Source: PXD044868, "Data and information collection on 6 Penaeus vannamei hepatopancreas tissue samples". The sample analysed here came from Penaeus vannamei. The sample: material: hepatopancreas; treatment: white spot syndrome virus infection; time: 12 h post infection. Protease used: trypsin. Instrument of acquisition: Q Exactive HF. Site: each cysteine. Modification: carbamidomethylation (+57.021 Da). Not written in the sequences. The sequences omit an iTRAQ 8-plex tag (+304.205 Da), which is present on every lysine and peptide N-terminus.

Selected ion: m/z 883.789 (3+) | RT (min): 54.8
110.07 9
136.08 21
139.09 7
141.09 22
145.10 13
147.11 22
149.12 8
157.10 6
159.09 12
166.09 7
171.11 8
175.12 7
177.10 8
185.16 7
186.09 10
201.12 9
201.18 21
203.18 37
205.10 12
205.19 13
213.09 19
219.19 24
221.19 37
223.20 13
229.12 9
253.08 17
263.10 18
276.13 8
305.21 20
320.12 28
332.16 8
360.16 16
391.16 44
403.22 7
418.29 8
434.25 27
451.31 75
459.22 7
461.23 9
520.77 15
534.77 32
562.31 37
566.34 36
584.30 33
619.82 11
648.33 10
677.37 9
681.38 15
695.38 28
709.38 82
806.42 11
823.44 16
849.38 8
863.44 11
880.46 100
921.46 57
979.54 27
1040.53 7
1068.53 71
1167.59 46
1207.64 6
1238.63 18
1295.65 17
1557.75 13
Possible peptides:
#1 EQFPDFVAGFDLVGQEDK (almost certain)
Formula: C107[13C]14H181N27[15N]2O37
Calculated mass: 2648.3584 Da
Intensity explained: 67%
Bonds covered: 16 of 17
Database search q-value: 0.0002
From protein: Adenosine deaminase (C7M84_016424, A0A3R7LX68)
Residues the ladder does not order: P4-D5
Matched peaks:
451.31: y1
566.34: y2
695.38: y3
823.44: y4
880.46: y5
979.54: y6
1207.64: y8
434.25: b1
562.31: b2
709.38: b3
921.46: b5
1068.53: b6
1167.59: b7
1238.63: b8
1295.65: b9
1557.75: b11
677.37: y3-H2O
806.42: y4-NH3
403.22: y4-H2O++
863.44: y5-NH3
681.38: a3
1040.53: a6
157.10: int(VG)
171.11: int(VA)
177.10: int(GF-CO)
186.09: int(GQ)
201.12: int(DL-CO)
205.10: int(GF)
213.09: int(PD)
229.12: int(DL)
263.10: int(DF)
276.13: int(QF)
320.12: int(GFD)
360.16: int(FPD)
391.16: int(AGFD)
459.22: int(PDFV)